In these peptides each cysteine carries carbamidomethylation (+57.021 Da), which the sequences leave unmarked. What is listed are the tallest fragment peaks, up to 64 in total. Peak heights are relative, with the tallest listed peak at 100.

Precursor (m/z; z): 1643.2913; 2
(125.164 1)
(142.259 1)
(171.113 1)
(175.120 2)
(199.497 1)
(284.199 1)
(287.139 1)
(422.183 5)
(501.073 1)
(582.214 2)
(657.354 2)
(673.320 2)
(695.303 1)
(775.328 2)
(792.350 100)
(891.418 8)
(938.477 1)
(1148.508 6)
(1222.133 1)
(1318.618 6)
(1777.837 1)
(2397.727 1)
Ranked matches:
1. GILSSQAEGLANGPDVLETDGLQEVPLCSCR (confidence 0.90)
Mods: only the fixed ones | Elemental formula: C136H225N39O51S2 | Precursor error: +0.8 ppm | Explained intensity: 92% | From protein: Histone-lysine N-methyltransferase EHMT1 (EHMT1, Q9H9B1) | Organism: Homo sapiens | Precursor neutral mass: 3284.568 Da
Assignments:
  171.113 b2
  175.120 y1
  284.199 b3
  422.183 y3
  582.214 y4
  657.354 b7
  695.303 y5
  775.328 y6-17
  792.350 y6
  891.418 y7
  938.477 b10-18
  1148.508 y9
  1318.618 y11

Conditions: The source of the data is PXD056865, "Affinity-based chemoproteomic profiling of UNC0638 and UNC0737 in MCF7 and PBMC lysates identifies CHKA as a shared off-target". Derived from Homo sapiens. Conditions of this sample: strain: MCF7; material: whole cell lysate; extract: affinity pull-down on immobilised UNC0965 (biotinylated UNC0638). The sample was digested using trypsin. Acquisition was done on Q Exactive. The peak lists were processed by MaxQuant, which moves fragments of known charge to their 1+ m/z.